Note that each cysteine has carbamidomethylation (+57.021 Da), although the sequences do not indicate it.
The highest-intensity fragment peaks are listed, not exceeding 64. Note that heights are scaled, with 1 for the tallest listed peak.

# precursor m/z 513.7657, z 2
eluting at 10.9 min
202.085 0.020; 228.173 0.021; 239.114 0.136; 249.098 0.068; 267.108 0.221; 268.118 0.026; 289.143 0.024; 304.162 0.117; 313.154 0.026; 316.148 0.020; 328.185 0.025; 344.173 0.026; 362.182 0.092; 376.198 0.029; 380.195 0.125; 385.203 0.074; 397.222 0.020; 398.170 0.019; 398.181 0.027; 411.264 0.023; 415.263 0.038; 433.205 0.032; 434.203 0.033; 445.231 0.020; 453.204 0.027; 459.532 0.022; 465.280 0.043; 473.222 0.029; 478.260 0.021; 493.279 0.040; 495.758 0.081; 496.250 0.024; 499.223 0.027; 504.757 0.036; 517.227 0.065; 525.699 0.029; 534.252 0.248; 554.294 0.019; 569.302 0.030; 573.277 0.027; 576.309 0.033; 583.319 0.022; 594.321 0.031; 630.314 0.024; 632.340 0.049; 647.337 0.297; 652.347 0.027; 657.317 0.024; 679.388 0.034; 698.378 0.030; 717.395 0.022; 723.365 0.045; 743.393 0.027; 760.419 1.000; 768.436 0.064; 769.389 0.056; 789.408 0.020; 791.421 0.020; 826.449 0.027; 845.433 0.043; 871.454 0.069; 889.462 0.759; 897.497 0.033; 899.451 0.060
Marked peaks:
| m/z | ion |
|---|---|
| 304.162 | y2 +ER |
| 433.205 | y3 +E |
| 534.252 | y4 +T |
| 647.337 | y5 +I |
| 760.419 | y6 +L |
| 889.462 | y7 +E |
| 445.231 | y7(2+) |
| 267.108 | b2 +HE |
| 380.195 | b3 +L |
| 493.279 | b4 +I |
| 594.321 | b5 +T |
| 723.365 | b6 +E |
| 362.182 | b6(2+) |
| 517.227 | y4-17 |
| 630.314 | y5-17 |
| 743.393 | y6-17 |
| 871.454 | y7-18 |
| 249.098 | b2-18 |
| 576.309 | b5-18 |
| 239.114 | a2 |
| 465.280 | a4 |
| 504.757 | prec-18(2+) |
| 473.222 | internal-ITEE |
Assignment: HELITEER
Est. probability: 99%
PTMs: none | Chemical formula: C43H71N13O16 | Calculated mass: 1025.5142 Da | Precursor error: +2.6 ppm | Order not shown by the fragments: E7-R8

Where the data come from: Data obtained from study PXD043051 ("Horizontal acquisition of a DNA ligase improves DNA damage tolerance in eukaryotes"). Source organism: Adineta vaga. Sample conditions: material: whole animal soluble protein extract. Proteolysis: trypsin. Measurements were performed with timsTOF Pro as the instrument.